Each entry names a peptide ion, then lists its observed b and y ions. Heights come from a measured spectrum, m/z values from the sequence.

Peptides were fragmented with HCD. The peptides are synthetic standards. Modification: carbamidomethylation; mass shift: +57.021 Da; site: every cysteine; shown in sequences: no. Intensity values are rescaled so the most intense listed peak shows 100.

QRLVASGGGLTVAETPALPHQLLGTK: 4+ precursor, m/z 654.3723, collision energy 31
- 147.1128 | 13 = y1+
- 248.1605 | 4 = y2+
- 249.1634 | 3 = b4++
- 305.1819 | 9 = y3+
- 385.2194 | 4 = b8++
- 398.2510 | 3 = b3+
- 398.7374 | 3 = y7++
- 413.7301 | 12 = b9++
- 418.2660 | 3 = y4+
- 447.2638 | 13 = y8++
- 470.2722 | 9 = b10++
- 497.3195 | 8 = b4+
- 503.8058 | 5 = y9++
- 520.7960 | 18 = b11++
- 568.3566 | 5 = b5+
- 587.8508 | 63 = y11++
- 638.3746 | 31 = y12++
- 655.3886 | 100 = b6+
- 702.8959 | 17 = y13++
- 738.4145 | 54 = y14++
- 769.4203 | 13 = b16++
- 769.4315 | 13 = b8+
- 787.9487 | 7 = y15++
- 826.4530 | 59 = b9+
- 829.4745 | 4 = y25+++
- 838.4725 | 10 = y16++
- 893.5203 | 61 = y8+
- 939.5370 | 28 = b10+
- 1006.6044 | 7 = y9+
- 1040.5847 | 9 = b11+
- 1174.6942 | 24 = y11+
- 1275.7419 | 5 = y12+
- 1475.8217 | 3 = y14+

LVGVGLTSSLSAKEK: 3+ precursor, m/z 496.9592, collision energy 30
- 147.1128 | 10 = y1+
- 213.1598 | 43 = b2+
- 270.1812 | 15 = b3+
- 276.1554 | 7 = y2+
- 369.2496 | 1 = b4+
- 404.2504 | 9 = y3+
- 425.2375 | 5 = y8++
- 475.2875 | 10 = y4+
- 475.7613 | 20 = y9++
- 532.3033 | 8 = y10++
- 560.8140 | 59 = y11++
- 562.3195 | 29 = y5+
- 610.3483 | 12 = y12++
- 638.8590 | 100 = y13++
- 675.4036 | 16 = y6+
- 688.3932 | 18 = y14++
- 762.4356 | 24 = y7+
- 849.4677 | 47 = y8+
- 950.5153 | 77 = y9+
- 1063.5994 | 6 = y10+
- 1120.6208 | 27 = y11+

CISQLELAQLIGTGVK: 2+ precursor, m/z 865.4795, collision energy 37
- 147.1128 | 23 = y1+
- 274.1220 | 79 = b2+
- 303.2027 | 26 = y3+
- 361.1540 | 34 = b3+
- 404.2504 | 25 = y4+
- 461.2718 | 100 = y5+
- 489.2126 | 15 = b4+
- 574.3559 | 50 = y6+
- 602.2966 | 8 = b5+
- 687.4399 | 31 = y7+
- 731.3392 | 3 = b6+
- 815.4985 | 19 = y8+
- 886.5356 | 41 = y9+
- 915.4604 | 3 = b8+
- 999.6197 | 24 = y10+
- 1128.6624 | 27 = y11+
- 1241.7463 | 17 = y12+
- 1369.8049 | 2 = y13+
- 1456.8369 | 12 = y14+

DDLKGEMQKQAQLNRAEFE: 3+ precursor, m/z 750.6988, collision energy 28
- 148.0604 | 26 = y1+
- 231.0612 | 15 = b2+
- 295.1288 | 34 = y2+
- 344.1452 | 6 = b3+
- 587.2820 | 15 = b10++
- 622.8006 | 14 = b11++
- 658.3043 | 10 = b6+
- 667.3466 | 18 = y11++
- 686.8299 | 13 = b12++
- 731.3759 | 8 = y12++
- 743.3719 | 9 = b13++
- 765.3526 | 29 = y6+
- 789.3447 | 11 = b7+
- 796.8961 | 17 = y13++
- 861.4174 | 7 = y14++
- 878.4366 | 39 = y7+
- 878.4440 | 39 = b15++
- 889.9282 | 100 = y15++
- 913.9625 | 7 = b16++
- 917.4033 | 13 = b8+
- 953.9756 | 32 = y16++
- 978.4838 | 37 = b17++
- 1006.4952 | 30 = y8+
- 1045.4983 | 12 = b9+
- 1052.0181 | 11 = b18++
- 1077.5323 | 40 = y9+
- 1205.5909 | 20 = y10+

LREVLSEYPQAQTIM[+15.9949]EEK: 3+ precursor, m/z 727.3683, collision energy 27
- 147.1128 | 5 = y1+
- 270.1924 | 1 = b2+
- 276.1554 | 4 = y2+
- 405.1980 | 3 = y3+
- 414.2347 | 5 = b7++
- 483.2340 | 2 = y8++
- 495.7664 | 4 = b8++
- 498.3035 | 3 = b4+
- 544.2928 | 5 = b9++
- 547.2634 | 1 = y9++
- 552.2334 | 11 = y4+
- 595.7897 | 100 = y10++
- 608.3220 | 5 = b10++
- 611.3875 | 11 = b5+
- 643.8406 | 5 = b11++
- 665.3174 | 7 = y5+
- 677.3214 | 12 = y11++
- 698.4196 | 4 = b6+
- 707.8699 | 2 = b12++
- 758.3937 | 3 = b13++
- 766.3651 | 19 = y6+
- 827.4622 | 67 = b7+
- 894.4237 | 19 = y7+
- 965.4608 | 33 = y8+
- 990.5255 | 99 = b8+
- 1093.5194 | 8 = y9+
- 1190.5721 | 26 = y10+
- 1215.6368 | 5 = b10+
- 1286.6740 | 4 = b11+